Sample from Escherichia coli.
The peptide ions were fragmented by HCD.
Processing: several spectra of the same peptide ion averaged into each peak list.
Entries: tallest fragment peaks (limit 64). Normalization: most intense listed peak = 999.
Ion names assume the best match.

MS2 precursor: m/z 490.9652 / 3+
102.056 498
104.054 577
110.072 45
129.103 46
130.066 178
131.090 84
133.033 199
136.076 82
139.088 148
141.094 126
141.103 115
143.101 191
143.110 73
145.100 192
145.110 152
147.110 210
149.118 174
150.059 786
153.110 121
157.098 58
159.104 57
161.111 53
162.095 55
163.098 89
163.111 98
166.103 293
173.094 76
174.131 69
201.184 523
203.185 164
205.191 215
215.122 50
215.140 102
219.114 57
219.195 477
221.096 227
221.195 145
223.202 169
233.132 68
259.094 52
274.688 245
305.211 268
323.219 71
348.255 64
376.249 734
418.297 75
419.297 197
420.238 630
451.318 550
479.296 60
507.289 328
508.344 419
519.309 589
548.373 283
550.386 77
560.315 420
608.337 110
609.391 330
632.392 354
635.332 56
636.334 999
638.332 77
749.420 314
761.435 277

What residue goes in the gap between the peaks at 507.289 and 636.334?
The gap amounts to 129.045; the matching residue is glutamate (E) at residue mass 129.043.

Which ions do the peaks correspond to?
y1 +K(itraq8) 451.32, y2 +G 508.34, y3 +T 609.39, b1 +(itraq8)-A 376.25, b2 +M 507.29, b3 +E 636.33, b4 +L 749.42, a1 348.26, a2 479.30, a3 608.34, immonium E 102.06, immonium M 104.05, whole tag 305.21

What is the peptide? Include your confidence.
  (itraq8)-AMELLTGK(itraq8) [99%]

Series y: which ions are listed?
y1, y2 and y3.